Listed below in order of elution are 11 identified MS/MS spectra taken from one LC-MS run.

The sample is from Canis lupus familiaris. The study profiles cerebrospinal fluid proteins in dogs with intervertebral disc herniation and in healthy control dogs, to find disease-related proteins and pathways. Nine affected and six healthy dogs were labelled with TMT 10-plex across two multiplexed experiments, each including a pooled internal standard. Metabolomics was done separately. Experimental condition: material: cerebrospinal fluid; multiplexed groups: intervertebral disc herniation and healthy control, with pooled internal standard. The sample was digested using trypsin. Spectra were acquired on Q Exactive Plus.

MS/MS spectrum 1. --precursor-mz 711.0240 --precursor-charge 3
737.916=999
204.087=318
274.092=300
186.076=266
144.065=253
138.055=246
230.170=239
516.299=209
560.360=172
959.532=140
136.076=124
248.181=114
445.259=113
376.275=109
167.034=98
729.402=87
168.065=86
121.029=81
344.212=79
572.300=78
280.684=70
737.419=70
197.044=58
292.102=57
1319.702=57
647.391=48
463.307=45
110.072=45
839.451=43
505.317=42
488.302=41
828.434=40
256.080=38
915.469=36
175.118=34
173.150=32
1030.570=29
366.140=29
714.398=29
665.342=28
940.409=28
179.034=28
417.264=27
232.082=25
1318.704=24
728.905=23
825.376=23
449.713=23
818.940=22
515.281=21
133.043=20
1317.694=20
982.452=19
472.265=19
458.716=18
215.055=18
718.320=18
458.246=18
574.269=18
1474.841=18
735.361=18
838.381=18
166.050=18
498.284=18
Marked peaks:
376.275 → y1 +K[TMT6plex]
463.307 → y2 +S
560.360 → y3 +P
280.684 → y3 2+
647.391 → y4 +S
959.532 → y7 +PTN
1030.570 → y8 +A
344.212 → b1 +[TMT6plex]-N
445.259 → b2 +T
516.299 → b3 +A
714.398 → b5 +PT
828.434 → b6 +N
915.469 → b7 +S
498.284 → b3-H2O
417.264 → a2
488.302 → a3
138.055 → HexNAc fragment
144.065 → HexNAc fragment
168.065 → HexNAc-2H2O
186.076 → HexNAc-H2O
204.087 → HexNAc
274.092 → NeuAc-H2O
292.102 → NeuAc
366.140 → HexHexNAc
737.916 → Y0 2+
839.451 → Y1 2+
230.170 → whole tag
Proposed peptides:
1. [TMT6plex]-NTAPTNSPSK[TMT6plex] with O-linked sugar of composition HexNAc1Hex1NeuAc1 (+656.228 Da) (unlocalised) (0.90)

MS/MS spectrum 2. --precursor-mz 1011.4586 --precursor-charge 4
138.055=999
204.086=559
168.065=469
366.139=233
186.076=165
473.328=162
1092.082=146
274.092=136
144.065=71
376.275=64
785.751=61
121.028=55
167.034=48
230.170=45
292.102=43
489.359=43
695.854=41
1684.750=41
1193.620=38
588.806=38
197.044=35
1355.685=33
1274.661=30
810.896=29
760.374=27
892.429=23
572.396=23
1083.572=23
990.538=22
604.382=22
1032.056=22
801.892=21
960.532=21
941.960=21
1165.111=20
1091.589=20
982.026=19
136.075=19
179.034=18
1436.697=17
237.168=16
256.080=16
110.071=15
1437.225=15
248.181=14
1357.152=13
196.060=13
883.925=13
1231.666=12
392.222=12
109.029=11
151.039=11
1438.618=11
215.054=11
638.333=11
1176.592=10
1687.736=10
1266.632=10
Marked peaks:
376.275 → y1 +K[TMT6plex]
489.359 → y2 +I
604.382 → y3 +D
960.532 → y6 +NNQ
138.055 → HexNAc fragment
144.065 → HexNAc fragment
168.065 → HexNAc-2H2O
186.076 → HexNAc-H2O
204.086 → HexNAc
366.139 → HexHexNAc
990.538 → Y0 2+
1092.082 → Y1 2+
1165.111 → Y1+Fuc 2+
1193.620 → Y2 2+
1274.661 → Y3 2+
1355.685 → Y4 2+
1436.697 → Y5 2+
136.075 → Imm-Y
230.170 → whole tag
Proposed peptides:
1. [TMT6plex]-YENLSAINNQDIK[TMT6plex], glycosylated (about 2061 Da of glycan, composition uncertain), taking the precursor as the M+2 isotope peak (0.90)

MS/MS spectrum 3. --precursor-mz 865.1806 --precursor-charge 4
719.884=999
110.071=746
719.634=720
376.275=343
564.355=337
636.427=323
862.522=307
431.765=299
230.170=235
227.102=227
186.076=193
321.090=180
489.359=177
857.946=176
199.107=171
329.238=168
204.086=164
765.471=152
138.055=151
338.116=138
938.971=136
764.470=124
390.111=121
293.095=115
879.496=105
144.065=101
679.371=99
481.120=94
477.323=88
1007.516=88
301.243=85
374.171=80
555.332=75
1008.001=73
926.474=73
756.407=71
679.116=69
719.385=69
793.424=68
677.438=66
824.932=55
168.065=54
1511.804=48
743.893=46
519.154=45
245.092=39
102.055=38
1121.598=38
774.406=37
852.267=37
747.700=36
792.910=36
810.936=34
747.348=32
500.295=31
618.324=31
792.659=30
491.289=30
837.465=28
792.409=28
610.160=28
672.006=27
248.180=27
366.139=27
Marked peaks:
376.275 → y1 +K[TMT6plex]
489.359 → y2 +L
636.427 → y3 +F
765.471 → y4 +E
862.522 → y5 +P
431.765 → y5 2+
500.295 → y6 2+ +H
329.238 → b1 +[TMT6plex]-V
555.332 → b3 +PE
1511.804 → b12
756.407 → b12 2+
824.932 → b13 2+ +H
491.289 → y6-H2O 2+
301.243 → a1
138.055 → HexNAc fragment
144.065 → HexNAc fragment
168.065 → HexNAc-2H2O
186.076 → HexNAc-H2O
204.086 → HexNAc
366.139 → HexHexNAc
679.116 → Y1 4+
837.465 → Y0 3+
199.107 → int(PE-CO)
227.102 → int(PE)
374.171 → int(PEF)
102.055 → Imm-E
110.071 → Imm-H
230.170 → whole tag
679.371 → Y1 4+ 13C
Proposed peptides:
1. [TMT6plex]-VPEARPSSMVVEHPEFLK[TMT6plex] with O-linked sugar of composition HexNAc1Hex1NeuAc2 (+947.323 Da) (unlocalised) (0.90)

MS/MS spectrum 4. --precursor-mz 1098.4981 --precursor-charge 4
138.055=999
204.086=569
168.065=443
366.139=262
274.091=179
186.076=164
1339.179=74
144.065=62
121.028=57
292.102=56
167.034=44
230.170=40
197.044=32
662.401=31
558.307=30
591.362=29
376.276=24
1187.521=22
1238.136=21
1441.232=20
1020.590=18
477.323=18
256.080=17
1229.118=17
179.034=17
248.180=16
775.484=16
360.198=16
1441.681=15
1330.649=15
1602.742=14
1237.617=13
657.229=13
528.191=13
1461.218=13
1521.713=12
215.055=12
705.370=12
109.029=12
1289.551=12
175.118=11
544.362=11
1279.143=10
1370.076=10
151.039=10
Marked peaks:
376.276 → y1 +K[TMT6plex]
477.323 → y2 +T
591.362 → y3 +N
662.401 → y4 +A
775.484 → y5 +L
1020.590 → y8 +SSA
558.307 → b3 +[TMT6plex]-VND
705.370 → b4 +F
138.055 → HexNAc fragment
144.065 → HexNAc fragment
168.065 → HexNAc-2H2O
186.076 → HexNAc-H2O
204.086 → HexNAc
366.139 → HexHexNAc
528.191 → Hex2HexNAc
1237.617 → Y0 2+
1339.179 → Y1 2+
1521.713 → Y3 2+
1602.742 → Y4 2+
230.170 → whole tag
Proposed peptides:
1. [TMT6plex]-VNDFNC[Carbamidomethyl]TTSSVSSALANTK[TMT6plex] plus an N-glycan near 1915 Da; its composition is open, taking the precursor as the M+2 isotope peak (0.90)

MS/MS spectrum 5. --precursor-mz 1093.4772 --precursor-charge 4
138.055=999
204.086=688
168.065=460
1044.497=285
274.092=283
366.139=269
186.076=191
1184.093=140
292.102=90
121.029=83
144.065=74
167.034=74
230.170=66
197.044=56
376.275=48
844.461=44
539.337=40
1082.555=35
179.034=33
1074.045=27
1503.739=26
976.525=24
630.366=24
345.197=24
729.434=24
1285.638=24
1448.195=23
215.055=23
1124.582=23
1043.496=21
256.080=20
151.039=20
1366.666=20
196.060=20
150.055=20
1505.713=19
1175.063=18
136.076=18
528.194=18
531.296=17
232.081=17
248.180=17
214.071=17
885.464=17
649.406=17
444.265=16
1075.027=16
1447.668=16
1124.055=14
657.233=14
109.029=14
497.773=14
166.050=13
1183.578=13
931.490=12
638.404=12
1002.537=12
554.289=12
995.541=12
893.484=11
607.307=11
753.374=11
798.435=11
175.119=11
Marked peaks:
376.275 → y1 +K[TMT6plex]
539.337 → y2 +Y
638.404 → y3 +V
798.435 → y4 +C[Carbamidomethyl]
885.464 → y5 +S
345.197 → b1 +[TMT6plex]-D
444.265 → b2 +V
531.296 → b3 +S
630.366 → b4 +V
729.434 → b5 +V
844.461 → b6 +D
931.490 → b7 +S
1002.537 → b8 +A
1366.666 → b11 +NYS
138.055 → HexNAc fragment
144.065 → HexNAc fragment
168.065 → HexNAc-2H2O
186.076 → HexNAc-H2O
204.086 → HexNAc
274.092 → NeuAc-H2O
292.102 → NeuAc
366.139 → HexHexNAc
528.194 → Hex2HexNAc
657.233 → HexHexNAcNeuAc
1082.555 → Y0 2+
1184.093 → Y1 2+
1285.638 → Y2 2+
136.076 → Imm-Y
230.170 → whole tag
Proposed peptides:
1. [TMT6plex]-DVSVVDSAN[Glycan:HexNAc4Hex5NeuAc2]YSC[Carbamidomethyl]VYK[TMT6plex] via the M+2 peak (0.90)
Elemental formula: C173[13C]8H288N26[15N]2O92S | Cleavages seen: 13 of 14 | Stretches of unproven order: N9-Y10

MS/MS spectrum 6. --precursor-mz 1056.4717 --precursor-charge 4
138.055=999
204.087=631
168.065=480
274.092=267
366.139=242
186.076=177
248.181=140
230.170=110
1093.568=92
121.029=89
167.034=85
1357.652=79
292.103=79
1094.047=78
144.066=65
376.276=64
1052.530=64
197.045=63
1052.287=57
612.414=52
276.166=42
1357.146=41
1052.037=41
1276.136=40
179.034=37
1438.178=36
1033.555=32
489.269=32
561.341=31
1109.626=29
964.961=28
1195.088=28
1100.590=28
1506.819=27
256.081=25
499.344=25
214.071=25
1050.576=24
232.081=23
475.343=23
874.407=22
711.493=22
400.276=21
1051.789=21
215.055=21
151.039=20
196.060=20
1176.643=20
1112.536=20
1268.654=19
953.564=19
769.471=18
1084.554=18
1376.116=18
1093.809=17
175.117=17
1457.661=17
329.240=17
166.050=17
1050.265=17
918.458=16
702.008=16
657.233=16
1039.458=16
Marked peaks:
175.117 → y1 +R
276.166 → y2 +T
1109.626 → y10
329.240 → b1 +[TMT6plex]-V
489.269 → b2 +C[Carbamidomethyl]
874.407 → b5 +PQC[Carbamidomethyl]
1084.554 → b7 +PL
1268.654 → b9 +LA
138.055 → HexNAc fragment
144.066 → HexNAc fragment
168.065 → HexNAc-2H2O
186.076 → HexNAc-H2O
204.087 → HexNAc
366.139 → HexHexNAc
1093.568 → Y1 2+
1195.088 → Y2 2+
1276.136 → Y3 2+
1357.146 → Y4 2+
1438.178 → Y5 2+
230.170 → whole tag
1357.652 → Y4 2+ 13C
Proposed peptides:
1. [TMT6plex]-VC[Carbamidomethyl]PQC[Carbamidomethyl]PLLAPLNDTR carrying about 2239 Da of N-glycan of unsettled composition, taking the precursor as the M+1 isotope peak (0.90)

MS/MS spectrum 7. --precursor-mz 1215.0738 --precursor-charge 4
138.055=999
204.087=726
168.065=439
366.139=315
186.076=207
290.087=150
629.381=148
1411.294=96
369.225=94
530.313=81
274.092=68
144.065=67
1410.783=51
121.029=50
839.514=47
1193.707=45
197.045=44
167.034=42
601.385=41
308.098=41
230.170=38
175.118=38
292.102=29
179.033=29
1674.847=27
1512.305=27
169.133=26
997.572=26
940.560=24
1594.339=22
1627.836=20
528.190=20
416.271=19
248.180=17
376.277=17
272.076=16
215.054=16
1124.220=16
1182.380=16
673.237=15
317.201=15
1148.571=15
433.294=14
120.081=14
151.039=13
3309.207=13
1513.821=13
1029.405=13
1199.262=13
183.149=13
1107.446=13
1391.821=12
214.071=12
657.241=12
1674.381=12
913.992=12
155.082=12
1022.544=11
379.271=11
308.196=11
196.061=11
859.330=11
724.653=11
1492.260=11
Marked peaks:
175.118 → y1 +R
369.225 → y3 +PP
317.201 → b1 +[TMT6plex]-S
416.271 → b2 +V
530.313 → b3 +N
629.381 → b4 +V
839.514 → b6 +PI
940.560 → b7 +T
997.572 → b8 +G
1193.707 → b10 +PV
1391.821 → b12 +PT
601.385 → a4
138.055 → HexNAc fragment
144.065 → HexNAc fragment
168.065 → HexNAc-2H2O
186.076 → HexNAc-H2O
204.087 → HexNAc
366.139 → HexHexNAc
528.190 → Hex2HexNAc
1410.783 → Y1 2+
1512.305 → Y2 2+
1674.381 → Y4 2+
155.082 → int(GP)
308.196 → int(IPP)
120.081 → Imm-F
230.170 → whole tag
1411.294 → Y1 2+ 13C
Proposed peptides:
1. [TMT6plex]-SVNVPITGPVPTSPNVTVFIPPR with an N-glycan of about 2239 Da, composition not settled, taking the precursor as the M+1 isotope peak (0.90)

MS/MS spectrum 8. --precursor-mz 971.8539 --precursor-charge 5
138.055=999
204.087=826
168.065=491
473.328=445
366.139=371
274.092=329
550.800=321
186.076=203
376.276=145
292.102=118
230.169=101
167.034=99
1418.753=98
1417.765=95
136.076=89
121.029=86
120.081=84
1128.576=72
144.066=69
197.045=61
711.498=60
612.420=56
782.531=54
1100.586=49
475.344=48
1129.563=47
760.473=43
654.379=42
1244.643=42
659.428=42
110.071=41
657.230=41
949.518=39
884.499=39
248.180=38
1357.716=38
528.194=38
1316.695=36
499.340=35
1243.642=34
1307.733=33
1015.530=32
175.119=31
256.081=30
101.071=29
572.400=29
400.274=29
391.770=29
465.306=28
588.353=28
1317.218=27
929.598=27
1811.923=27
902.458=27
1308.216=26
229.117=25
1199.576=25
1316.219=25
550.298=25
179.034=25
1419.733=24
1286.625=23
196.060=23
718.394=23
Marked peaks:
376.276 → y1 +K[TMT6plex]
473.328 → y2 +P
572.400 → y3 +V
659.428 → y4 +S
760.473 → y5 +T
400.274 → b2 +[TMT6plex]-GL
884.499 → b6
1015.530 → b7 +M
1243.642 → b9 +LD
138.055 → HexNAc fragment
144.066 → HexNAc fragment
168.065 → HexNAc-2H2O
186.076 → HexNAc-H2O
204.087 → HexNAc
366.139 → HexHexNAc
528.194 → Hex2HexNAc
1316.219 → Y0 2+
1417.765 → Y1 2+
229.117 → int(LD)
101.071 → Imm-Q
230.169 → whole tag
1244.643 → b9 13C
Proposed peptides:
1. [TMT6plex]-GLQQLDMLDLSNNSLTSVPK[TMT6plex], glycosylated (about 2223 Da of glycan, composition uncertain), taking the precursor as the M+1 isotope peak (0.90)

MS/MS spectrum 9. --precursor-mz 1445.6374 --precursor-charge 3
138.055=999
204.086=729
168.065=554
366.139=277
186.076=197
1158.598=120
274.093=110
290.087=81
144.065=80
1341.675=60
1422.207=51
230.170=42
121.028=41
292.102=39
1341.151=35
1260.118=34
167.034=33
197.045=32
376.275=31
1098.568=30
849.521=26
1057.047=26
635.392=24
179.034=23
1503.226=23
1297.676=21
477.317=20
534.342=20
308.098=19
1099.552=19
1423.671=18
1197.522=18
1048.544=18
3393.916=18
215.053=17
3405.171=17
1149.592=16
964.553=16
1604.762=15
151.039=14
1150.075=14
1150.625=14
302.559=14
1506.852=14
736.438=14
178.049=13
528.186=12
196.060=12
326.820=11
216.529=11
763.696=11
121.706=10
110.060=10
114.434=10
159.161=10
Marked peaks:
376.275 → y1 +K[TMT6plex]
477.317 → y2 +T
534.342 → y3 +G
635.392 → y4 +T
736.438 → y5 +T
849.521 → y6 +L
964.553 → y7 +D
1150.625 → y8 +W
1297.676 → y9 +F
138.055 → HexNAc fragment
144.065 → HexNAc fragment
168.065 → HexNAc-2H2O
186.076 → HexNAc-H2O
204.086 → HexNAc
274.093 → NeuAc-H2O
290.087 → NeuGc-H2O
292.102 → NeuAc
308.098 → NeuGc
366.139 → HexHexNAc
528.186 → Hex2HexNAc
1057.047 → Y0 2+
1158.598 → Y1 2+
1260.118 → Y2 2+
1341.151 → Y3 2+
1422.207 → Y4 2+
1503.226 → Y5 2+
230.170 → whole tag
Proposed peptides:
1. [TMT6plex]-GN[Glycan:HexNAc4Hex5NeuAc1NeuGc1]QTWFWDLTTGTK[TMT6plex] via the M+1 peak (0.90)
Elemental formula: C176[13C]8H283N27[15N]2O89 | Cleavages seen: 9 of 13 | Stretches of unproven order: G1-W5

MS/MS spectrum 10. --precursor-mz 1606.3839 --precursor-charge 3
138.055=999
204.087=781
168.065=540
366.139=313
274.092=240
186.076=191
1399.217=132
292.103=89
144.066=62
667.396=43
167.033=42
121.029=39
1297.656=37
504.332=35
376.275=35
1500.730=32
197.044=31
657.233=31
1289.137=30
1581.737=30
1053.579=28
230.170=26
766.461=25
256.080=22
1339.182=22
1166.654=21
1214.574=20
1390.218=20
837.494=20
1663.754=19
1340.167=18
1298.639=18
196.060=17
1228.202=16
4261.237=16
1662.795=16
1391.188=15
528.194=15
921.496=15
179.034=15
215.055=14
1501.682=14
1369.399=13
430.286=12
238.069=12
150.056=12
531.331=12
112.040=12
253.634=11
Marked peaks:
376.275 → y1 +K[TMT6plex]
504.332 → y3 +GA
667.396 → y4 +Y
766.461 → y5 +V
837.494 → y6 +A
1053.579 → y8 +SE
1166.654 → y9 +I
430.286 → b2 +[TMT6plex]-SL
531.331 → b3 +T
921.496 → b6 +FNE
138.055 → HexNAc fragment
144.066 → HexNAc fragment
168.065 → HexNAc-2H2O
186.076 → HexNAc-H2O
204.087 → HexNAc
366.139 → HexHexNAc
528.194 → Hex2HexNAc
1297.656 → Y0 2+
1399.217 → Y1 2+
1500.730 → Y2 2+
1662.795 → Y4 2+
230.170 → whole tag
Proposed peptides:
1. [TMT6plex]-SLTFNETYQDISEAVYGAK[TMT6plex], glycosylated (about 2223 Da of glycan, composition uncertain) (0.90)

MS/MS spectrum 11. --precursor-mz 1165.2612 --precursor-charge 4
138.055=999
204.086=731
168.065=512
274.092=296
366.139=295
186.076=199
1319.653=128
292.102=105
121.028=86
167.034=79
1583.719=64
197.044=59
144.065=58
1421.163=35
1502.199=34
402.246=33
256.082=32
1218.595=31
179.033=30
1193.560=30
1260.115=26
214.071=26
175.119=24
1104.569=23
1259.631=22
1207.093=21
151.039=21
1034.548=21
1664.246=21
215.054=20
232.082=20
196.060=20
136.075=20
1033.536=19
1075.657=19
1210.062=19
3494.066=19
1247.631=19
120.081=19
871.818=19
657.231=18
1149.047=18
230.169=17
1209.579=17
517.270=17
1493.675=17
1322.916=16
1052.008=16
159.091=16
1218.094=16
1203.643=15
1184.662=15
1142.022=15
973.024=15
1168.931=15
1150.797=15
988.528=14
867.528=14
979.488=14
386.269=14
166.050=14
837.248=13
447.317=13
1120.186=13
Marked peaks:
175.119 → y1 +R
402.246 → y3 +IN
517.270 → y4 +D
1033.536 → y9
1104.569 → y10 +A
1203.643 → y11 +V
138.055 → HexNAc fragment
144.065 → HexNAc fragment
168.065 → HexNAc-2H2O
186.076 → HexNAc-H2O
204.086 → HexNAc
366.139 → HexHexNAc
1218.094 → Y0 2+
1319.653 → Y1 2+
1502.199 → Y3 2+
1664.246 → Y5 2+
120.081 → Imm-F
230.169 → whole tag
1034.548 → y9 13C
1218.595 → Y0 2+ 13C
Proposed peptides:
1. [TMT6plex]-DC[Carbamidomethyl]NNSGILEVAGFALQDINR carrying about 2223 Da of N-glycan of unsettled composition (0.90)